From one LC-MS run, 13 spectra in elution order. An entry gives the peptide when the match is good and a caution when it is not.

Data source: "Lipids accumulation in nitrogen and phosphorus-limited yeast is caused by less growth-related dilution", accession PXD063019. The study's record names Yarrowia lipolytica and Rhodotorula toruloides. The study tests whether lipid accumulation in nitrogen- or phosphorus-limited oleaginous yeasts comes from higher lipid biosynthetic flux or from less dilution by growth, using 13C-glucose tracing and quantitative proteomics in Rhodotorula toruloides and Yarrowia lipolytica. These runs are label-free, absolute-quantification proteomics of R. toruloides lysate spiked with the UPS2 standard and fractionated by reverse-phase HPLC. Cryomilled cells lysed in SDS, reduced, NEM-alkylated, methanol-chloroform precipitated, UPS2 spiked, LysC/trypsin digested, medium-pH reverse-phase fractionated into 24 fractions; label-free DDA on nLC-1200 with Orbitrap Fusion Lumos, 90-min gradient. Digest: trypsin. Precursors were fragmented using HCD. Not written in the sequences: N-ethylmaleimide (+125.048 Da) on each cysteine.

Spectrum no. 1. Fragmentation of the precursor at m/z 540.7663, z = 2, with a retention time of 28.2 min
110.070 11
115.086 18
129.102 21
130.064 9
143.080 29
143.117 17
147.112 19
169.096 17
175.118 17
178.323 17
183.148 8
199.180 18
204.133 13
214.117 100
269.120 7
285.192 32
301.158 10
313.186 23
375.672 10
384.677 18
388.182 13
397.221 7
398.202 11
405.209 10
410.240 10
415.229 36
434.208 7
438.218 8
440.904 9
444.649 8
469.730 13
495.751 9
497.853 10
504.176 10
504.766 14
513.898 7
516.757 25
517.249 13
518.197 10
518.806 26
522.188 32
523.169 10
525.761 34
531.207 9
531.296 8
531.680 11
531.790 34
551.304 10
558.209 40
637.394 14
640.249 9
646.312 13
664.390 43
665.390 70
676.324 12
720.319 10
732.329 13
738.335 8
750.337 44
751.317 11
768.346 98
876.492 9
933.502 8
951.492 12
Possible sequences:
1) AAAVPIENGSK, carrying an aluminium ion in place of three protons (+23.958 Da) at an undetermined site (prob. 90%)
Explained peaks: 115.09 = a2 | 129.10 = y1-H2O | 143.08 = b2 | 147.11 = y1 | 214.12 = b3 | 285.19 = a4 | 313.19 = b4 | 375.67 = y7-H2O^2 | 384.68 = y7^2 | 388.18 = y4-NH3 | 405.21 = y4 | 410.24 = b5 | 434.21 = y8^2 | 469.73 = y9^2 | 558.21 = y5 | 676.32 = b7 | 750.34 = y7-H2O | 751.32 = y7-NH3 | 768.35 = y7

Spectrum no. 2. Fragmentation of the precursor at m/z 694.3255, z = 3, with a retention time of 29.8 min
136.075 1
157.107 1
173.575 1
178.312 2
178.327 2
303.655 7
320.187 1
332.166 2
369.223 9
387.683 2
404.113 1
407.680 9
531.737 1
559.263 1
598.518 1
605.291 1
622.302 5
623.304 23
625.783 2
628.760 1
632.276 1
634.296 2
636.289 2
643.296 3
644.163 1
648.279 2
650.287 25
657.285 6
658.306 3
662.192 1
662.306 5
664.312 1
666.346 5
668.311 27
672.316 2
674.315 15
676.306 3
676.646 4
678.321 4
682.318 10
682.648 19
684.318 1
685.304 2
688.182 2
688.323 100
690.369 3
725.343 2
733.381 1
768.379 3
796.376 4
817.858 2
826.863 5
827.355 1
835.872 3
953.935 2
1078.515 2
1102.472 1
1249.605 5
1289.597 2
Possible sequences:
1) RGFSGYGAPAGGPGGEGGRPPR + an aluminium ion in place of three protons (+23.958 Da) (site open) (prob. 40%)
Explained peaks: 136.08 = imm. Y | 157.11 = y1-H2O | 320.19 = y6^2 | 369.22 = y3 | 387.68 = y7-H2O^2 | 559.26 = y12^2 | 634.30 = y14-H2O^2 | 636.29 = b15-H2O^2 | 643.30 = y14^2 | 668.31 = b6 | 688.32 = precursor-H2O^3 | 725.34 = b7 | 768.38 = a8 | 796.38 = b8 | 953.94 = b21^2 | 1078.52 = b12 | 1289.60 = b15

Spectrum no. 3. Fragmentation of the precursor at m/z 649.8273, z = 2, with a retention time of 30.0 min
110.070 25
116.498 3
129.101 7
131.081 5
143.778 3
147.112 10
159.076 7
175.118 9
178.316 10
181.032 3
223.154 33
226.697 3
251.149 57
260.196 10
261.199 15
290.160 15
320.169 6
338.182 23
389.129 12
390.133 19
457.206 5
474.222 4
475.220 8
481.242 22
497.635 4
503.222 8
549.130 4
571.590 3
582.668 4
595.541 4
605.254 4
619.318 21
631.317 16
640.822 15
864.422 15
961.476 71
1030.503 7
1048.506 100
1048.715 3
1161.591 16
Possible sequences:
1) HLSPPSSASRPY (prob. 90%)
PTMs: none
Error: -1.1 ppm
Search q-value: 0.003
Explained peaks: 110.07 = imm. H | 131.08 = int. SA-CO | 159.08 = int. SA | 223.15 = a2 | 251.15 = b2 | 320.17 = b3-H2O | 338.18 = b3 | 481.24 = y9^2 | 619.32 = b6 | 640.82 = precursor-H2O^2 | 864.42 = b9 | 961.48 = y9 | 1030.50 = y10-H2O | 1048.51 = y10 | 1161.59 = y11

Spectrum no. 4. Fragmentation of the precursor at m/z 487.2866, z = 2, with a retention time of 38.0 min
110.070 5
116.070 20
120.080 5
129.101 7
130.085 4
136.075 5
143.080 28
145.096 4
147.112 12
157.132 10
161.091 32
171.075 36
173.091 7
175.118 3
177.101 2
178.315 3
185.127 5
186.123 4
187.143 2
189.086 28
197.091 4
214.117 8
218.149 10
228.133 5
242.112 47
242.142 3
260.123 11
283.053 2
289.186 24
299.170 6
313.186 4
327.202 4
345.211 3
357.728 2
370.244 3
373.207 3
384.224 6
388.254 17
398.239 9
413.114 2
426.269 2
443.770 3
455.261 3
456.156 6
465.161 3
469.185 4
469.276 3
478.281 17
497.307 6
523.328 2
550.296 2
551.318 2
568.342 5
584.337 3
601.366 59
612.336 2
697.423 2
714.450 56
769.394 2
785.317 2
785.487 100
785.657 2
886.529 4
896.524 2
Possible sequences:
1) STALNVVAAK (prob. 99%)
PTMs: none
Error: -1.8 ppm
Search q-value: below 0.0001
Explained peaks: 129.10 = y1-H2O | 130.09 = y1-NH3 | 143.08 = int. AA | 145.10 = int. TA-CO | 147.11 = y1 | 157.13 = int. AL-CO | 161.09 = a2 | 171.08 = b2-H2O | 173.09 = int. TA | 185.13 = int. AL | 186.12 = int. NV-CO | 189.09 = b2 | 214.12 = int. NV | 218.15 = y2 | 228.13 = int. LN | 242.11 = b3-H2O | 260.12 = b3 | 289.19 = y3 | 299.17 = int. ALN | 313.19 = int. NVV | 327.20 = int. LNV | 345.21 = a4 | 357.73 = y7^2 | 370.24 = y4-H2O | 373.21 = b4 | 384.22 = int. NVVA | 388.25 = y4 | 398.24 = int. ALNV | 426.27 = int. LNVV | 443.77 = y9^2 | 478.28 = precursor-H2O^2 | 584.34 = y6-NH3 | 601.37 = y6 | 697.42 = y7-NH3 | 714.45 = y7 | 785.49 = y8 | 886.53 = y9

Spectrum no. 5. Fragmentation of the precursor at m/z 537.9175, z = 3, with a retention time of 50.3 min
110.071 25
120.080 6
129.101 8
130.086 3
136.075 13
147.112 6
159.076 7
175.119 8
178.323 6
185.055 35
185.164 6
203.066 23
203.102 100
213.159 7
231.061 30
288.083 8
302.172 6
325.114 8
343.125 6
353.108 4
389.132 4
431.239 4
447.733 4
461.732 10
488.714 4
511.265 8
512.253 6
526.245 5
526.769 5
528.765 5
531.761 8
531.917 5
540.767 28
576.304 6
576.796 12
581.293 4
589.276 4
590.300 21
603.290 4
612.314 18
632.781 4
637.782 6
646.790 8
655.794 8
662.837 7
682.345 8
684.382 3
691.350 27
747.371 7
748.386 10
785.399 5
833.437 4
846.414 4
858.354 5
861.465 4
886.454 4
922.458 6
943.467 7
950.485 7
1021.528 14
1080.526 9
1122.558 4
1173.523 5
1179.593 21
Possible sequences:
1) DDGTASQHTFIHVPS (prob. 99%)
PTMs: none
Error: -1.1 ppm
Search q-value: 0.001
Explained peaks: 110.07 = imm. H | 120.08 = imm. F | 159.08 = int. GT | 203.07 = a2 | 203.10 = y2 | 231.06 = b2 | 288.08 = b3 | 302.17 = y3 | 389.13 = b4 | 531.92 = precursor-H2O^3 | 576.80 = y10^2 | 612.31 = y11^2 | 646.79 = b12-H2O^2 | 655.79 = b12^2 | 662.84 = y12^2 | 682.35 = y13-H2O^2 | 691.35 = y13^2 | 1173.52 = b11

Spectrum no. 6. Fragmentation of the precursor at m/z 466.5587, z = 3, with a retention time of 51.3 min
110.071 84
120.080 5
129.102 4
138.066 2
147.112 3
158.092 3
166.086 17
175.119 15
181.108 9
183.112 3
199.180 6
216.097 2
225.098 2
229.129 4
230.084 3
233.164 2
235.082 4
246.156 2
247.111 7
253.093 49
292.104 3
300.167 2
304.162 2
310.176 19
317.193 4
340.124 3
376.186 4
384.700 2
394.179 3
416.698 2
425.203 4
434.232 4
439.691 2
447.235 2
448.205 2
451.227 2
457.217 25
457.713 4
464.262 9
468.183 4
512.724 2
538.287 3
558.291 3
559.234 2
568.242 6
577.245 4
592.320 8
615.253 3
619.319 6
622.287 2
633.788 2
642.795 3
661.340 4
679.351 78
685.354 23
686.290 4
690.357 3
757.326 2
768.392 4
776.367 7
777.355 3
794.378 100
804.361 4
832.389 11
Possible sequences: unassigned

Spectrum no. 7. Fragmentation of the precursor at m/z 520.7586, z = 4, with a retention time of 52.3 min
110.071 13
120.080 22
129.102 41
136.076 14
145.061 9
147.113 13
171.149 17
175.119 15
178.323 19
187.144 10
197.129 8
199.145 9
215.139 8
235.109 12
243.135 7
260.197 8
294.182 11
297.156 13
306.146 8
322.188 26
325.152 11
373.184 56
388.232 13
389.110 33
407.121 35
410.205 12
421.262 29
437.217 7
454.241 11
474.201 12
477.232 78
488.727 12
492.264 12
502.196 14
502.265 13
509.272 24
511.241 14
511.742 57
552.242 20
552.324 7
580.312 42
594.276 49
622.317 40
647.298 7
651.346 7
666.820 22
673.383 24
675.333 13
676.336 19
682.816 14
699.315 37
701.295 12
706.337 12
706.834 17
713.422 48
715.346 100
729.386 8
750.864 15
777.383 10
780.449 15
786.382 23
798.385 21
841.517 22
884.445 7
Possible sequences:
1) SGAPPVAAPGANPNAPDALAAAR with an aluminium ion in place of three protons (+23.958 Da); the site is not settled (prob. 40%)
Explained peaks: 145.06 = b2 | 175.12 = y1 | 294.18 = int. PPV | 297.16 = int. AAPG | 388.23 = y4 | 410.21 = b5 | 437.22 = int. PGANP | 488.73 = y10-NH3^2 | 509.27 = b6 | 580.31 = b7 | 594.28 = y12-NH3^2 | 651.35 = b8 | 666.82 = y14^2 | 706.34 = y15-H2O^2 | 706.83 = y15-NH3^2 | 715.35 = y15^2 | 750.86 = y16^2 | 777.38 = y17-H2O^2 | 786.38 = y17^2 | 884.45 = y19^2

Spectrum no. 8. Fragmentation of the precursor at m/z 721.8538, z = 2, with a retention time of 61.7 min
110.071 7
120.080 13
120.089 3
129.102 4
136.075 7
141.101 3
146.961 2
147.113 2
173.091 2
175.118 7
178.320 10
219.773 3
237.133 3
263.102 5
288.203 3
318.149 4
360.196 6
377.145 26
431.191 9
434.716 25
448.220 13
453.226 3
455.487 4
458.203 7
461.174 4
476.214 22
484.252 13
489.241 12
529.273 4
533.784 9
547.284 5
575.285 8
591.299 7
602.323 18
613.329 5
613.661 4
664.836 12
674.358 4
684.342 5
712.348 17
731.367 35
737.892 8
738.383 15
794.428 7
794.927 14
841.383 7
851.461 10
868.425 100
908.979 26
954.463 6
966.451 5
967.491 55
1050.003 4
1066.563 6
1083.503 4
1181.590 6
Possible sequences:
1) GGFDVVHEIENAR (prob. 99%)
PTMs: none
Error: -1.3 ppm
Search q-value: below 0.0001
Explained peaks: 110.07 = imm. H | 120.08 = imm. F | 175.12 = y1 | 237.13 = int. VH | 263.10 = int. FD | 360.20 = y3 | 377.15 = b4 | 434.72 = y7^2 | 448.22 = a5 | 458.20 = b5-H2O | 476.21 = b5 | 484.25 = y8^2 | 489.24 = y4 | 533.78 = y9^2 | 547.28 = a6 | 575.29 = b6 | 591.30 = y10^2 | 602.32 = y5 | 664.84 = y11^2 | 684.34 = y12-H2O^2 | 712.35 = b7 | 731.37 = y6 | 841.38 = b8 | 868.43 = y7 | 954.46 = b9 | 967.49 = y8 | 1066.56 = y9 | 1083.50 = b10 | 1181.59 = y10

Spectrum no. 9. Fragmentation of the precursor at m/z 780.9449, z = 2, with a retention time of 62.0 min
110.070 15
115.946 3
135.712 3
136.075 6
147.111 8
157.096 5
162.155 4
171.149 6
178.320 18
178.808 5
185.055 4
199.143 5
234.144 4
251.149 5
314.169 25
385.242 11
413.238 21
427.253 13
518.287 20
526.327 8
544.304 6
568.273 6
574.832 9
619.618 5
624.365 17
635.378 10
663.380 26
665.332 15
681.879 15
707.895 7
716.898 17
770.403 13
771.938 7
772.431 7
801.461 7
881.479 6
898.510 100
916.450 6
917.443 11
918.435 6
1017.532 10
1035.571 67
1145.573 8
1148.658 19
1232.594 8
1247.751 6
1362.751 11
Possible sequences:
1) VVDVLHPTRPNVSK (prob. 99%)
PTMs: none
Error: -2.0 ppm
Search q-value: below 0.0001
Explained peaks: 110.07 = imm. H | 147.11 = y1 | 171.15 = a2 | 199.14 = b2 | 234.14 = y2 | 251.15 = int. LH | 314.17 = b3 | 385.24 = a4 | 413.24 = b4 | 427.25 = int. VDVL | 518.29 = y9^2 | 526.33 = b5 | 544.30 = y5 | 574.83 = y10^2 | 624.37 = y11^2 | 663.38 = b6 | 681.88 = y12^2 | 707.90 = b13^2 | 771.94 = precursor-H2O^2 | 772.43 = precursor-NH3^2 | 801.46 = y7 | 881.48 = y8-NH3 | 898.51 = y8 | 1035.57 = y9 | 1148.66 = y10 | 1362.75 = y12

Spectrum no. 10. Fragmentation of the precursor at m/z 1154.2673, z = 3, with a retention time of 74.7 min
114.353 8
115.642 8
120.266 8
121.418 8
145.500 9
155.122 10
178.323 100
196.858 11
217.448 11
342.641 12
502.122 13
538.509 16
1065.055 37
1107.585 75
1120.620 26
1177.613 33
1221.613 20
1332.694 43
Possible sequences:
1) AQQRPPQSLTPQPGSGSPIAQLNPTQLAALQEH (prob. 60%)
Explained peaks: 1065.06 = y21^2 | 1107.59 = b10 | 1177.61 = b23^2 | 1221.61 = y11 | 1332.69 = b12

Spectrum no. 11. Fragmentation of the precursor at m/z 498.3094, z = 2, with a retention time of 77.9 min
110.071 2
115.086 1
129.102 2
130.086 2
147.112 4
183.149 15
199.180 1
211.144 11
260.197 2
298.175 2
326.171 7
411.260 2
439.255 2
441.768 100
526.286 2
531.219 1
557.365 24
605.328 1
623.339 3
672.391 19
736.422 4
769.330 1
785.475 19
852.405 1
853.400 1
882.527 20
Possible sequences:
1) IPIDPSILK (prob. 99%)
PTMs: none
Error: -2.0 ppm
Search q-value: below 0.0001
Explained peaks: 129.10 = y1-H2O | 130.09 = y1-NH3 | 147.11 = y1 | 183.15 = a2 | 211.14 = b2 | 260.20 = y2 | 298.18 = int. PSI | 326.17 = int. PID | 411.26 = a4 | 439.26 = b4 | 441.77 = y8^2 | 557.37 = y5 | 605.33 = b6-H2O | 623.34 = b6 | 672.39 = y6 | 736.42 = b7 | 785.48 = y7 | 882.53 = y8

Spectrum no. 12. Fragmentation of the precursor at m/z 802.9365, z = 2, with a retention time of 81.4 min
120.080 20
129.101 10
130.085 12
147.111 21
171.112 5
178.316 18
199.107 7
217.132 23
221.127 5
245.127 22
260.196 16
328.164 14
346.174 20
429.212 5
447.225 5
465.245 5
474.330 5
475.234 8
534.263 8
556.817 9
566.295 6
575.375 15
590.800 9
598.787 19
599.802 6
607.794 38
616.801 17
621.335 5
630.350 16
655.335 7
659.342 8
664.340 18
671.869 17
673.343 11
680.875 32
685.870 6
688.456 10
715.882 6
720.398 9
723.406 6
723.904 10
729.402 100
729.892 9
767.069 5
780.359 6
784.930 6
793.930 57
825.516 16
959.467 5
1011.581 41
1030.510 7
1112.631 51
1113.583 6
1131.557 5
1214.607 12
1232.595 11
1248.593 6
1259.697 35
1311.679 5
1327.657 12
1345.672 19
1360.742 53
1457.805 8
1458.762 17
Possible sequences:
1) FPTFTGEHLTTLIK (prob. 99%)
PTMs: none
Error: -1.6 ppm
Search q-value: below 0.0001
Explained peaks: 120.08 = imm. F | 129.10 = y1-H2O | 130.09 = y1-NH3 | 147.11 = y1 | 171.11 = int. PT-CO | 199.11 = int. PT | 217.13 = a2 | 245.13 = b2 | 260.20 = y2 | 328.16 = b3-H2O | 346.17 = b3 | 447.23 = int. PTFT | 474.33 = y4 | 475.23 = b4-H2O | 556.82 = y10^2 | 575.38 = y5 | 607.79 = b11-H2O^2 | 616.80 = b11^2 | 630.35 = y11^2 | 664.34 = b12-H2O^2 | 671.87 = y12-H2O^2 | 673.34 = b12^2 | 680.88 = y12^2 | 688.46 = y6 | 720.40 = y13-H2O^2 | 729.40 = y13^2 | 729.89 = b13^2 | 780.36 = b7 | 793.93 = precursor-H2O^2 | 825.52 = y7 | 1011.58 = y9 | 1030.51 = b9 | 1112.63 = y10 | 1131.56 = b10 | 1232.60 = b11 | 1259.70 = y11 | 1327.66 = b12-H2O | 1345.67 = b12 | 1360.74 = y12 | 1457.81 = y13 | 1458.76 = b13

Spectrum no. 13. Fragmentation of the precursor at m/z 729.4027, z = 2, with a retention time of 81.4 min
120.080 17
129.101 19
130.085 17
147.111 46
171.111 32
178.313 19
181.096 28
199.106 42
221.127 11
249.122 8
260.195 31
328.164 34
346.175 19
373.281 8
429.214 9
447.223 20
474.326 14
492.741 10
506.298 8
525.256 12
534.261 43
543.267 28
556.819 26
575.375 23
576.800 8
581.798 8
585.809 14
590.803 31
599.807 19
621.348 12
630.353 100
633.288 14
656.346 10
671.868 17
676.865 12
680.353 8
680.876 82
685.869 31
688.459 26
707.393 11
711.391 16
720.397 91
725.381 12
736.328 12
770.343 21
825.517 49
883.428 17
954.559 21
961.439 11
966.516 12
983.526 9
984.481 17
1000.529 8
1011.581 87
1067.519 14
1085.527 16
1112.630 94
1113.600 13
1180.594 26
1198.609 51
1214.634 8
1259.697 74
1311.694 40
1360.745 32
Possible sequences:
1) PTFTGEHLTTLIK (prob. 99%)
PTMs: none
Error: -1.2 ppm
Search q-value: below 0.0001
Explained peaks: 120.08 = imm. F | 129.10 = y1-H2O | 130.09 = y1-NH3 | 147.11 = y1 | 171.11 = a2 | 181.10 = b2-H2O | 199.11 = b2 | 221.13 = int. TF-CO | 249.12 = int. TF | 260.20 = y2 | 328.16 = b3-H2O | 346.18 = b3 | 373.28 = y3 | 429.21 = b4-H2O | 447.22 = b4 | 474.33 = y4 | 492.74 = b9^2 | 506.30 = y9^2 | 534.26 = b10-H2O^2 | 543.27 = b10^2 | 556.82 = y10^2 | 575.38 = y5 | 590.80 = b11-H2O^2 | 599.81 = b11^2 | 621.35 = y11-H2O^2 | 630.35 = y11^2 | 633.29 = b6 | 656.35 = b12^2 | 671.87 = y12-H2O^2 | 680.88 = y12^2 | 688.46 = y6 | 720.40 = precursor-H2O^2 | 770.34 = b7 | 825.52 = y7 | 883.43 = b8 | 954.56 = y8 | 984.48 = b9 | 1011.58 = y9 | 1067.52 = b10-H2O | 1085.53 = b10 | 1112.63 = y10 | 1180.59 = b11-H2O | 1198.61 = b11 | 1259.70 = y11 | 1311.69 = b12 | 1360.75 = y12